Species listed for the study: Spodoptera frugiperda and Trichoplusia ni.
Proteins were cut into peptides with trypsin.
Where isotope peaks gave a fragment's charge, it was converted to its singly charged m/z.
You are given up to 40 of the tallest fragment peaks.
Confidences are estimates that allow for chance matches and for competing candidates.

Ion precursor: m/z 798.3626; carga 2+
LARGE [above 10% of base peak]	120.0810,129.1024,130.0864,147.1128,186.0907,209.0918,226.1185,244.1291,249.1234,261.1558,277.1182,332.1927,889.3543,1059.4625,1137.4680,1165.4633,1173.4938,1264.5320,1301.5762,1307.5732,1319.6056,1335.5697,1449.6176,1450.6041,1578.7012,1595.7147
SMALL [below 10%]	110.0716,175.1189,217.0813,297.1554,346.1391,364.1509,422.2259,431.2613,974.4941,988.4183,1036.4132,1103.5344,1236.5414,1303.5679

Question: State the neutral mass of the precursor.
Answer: Multiplying (m/z − 1.00728) by 2 gives a neutral mass of 1594.711 Da.

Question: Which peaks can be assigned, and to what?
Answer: 147.11 -> y1, 261.16 -> y2, 332.19 -> y3, 431.26 -> y4, 974.49 -> y8, 1103.53 -> y9, 1319.61 -> y11, 277.12 -> b2, 364.15 -> b3, 1036.41 -> b8, 1165.46 -> b9, 1264.53 -> b10, 1335.57 -> b11, 1449.62 -> b12, 129.10 -> y1-H2O, 130.09 -> y1-NH3, 244.13 -> y2-NH3, 346.14 -> b3-H2O, 249.12 -> a2, 1137.47 -> a9, 1236.54 -> a10, 1307.57 -> a11, 1595.71 -> precursor, 217.08 -> int(ES), 120.08 -> Imm-F

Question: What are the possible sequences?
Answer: FESEEEREEVANK
Probability: 99%
Runners-up: n/a

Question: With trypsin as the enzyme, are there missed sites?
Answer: Yes, 1; the enzyme did not cut after R7.

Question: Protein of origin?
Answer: Carboxylic ester hydrolase (LOC118263041, A0A9R0DUB6, Spodoptera frugiperda), residues 362 to 374; it is shared, with other genes numbering 4.

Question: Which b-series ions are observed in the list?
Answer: b2, b3, b8, b9, b10, b11 and b12.

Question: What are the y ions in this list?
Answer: y1, y2, y3, y4, y8, y9 and y11.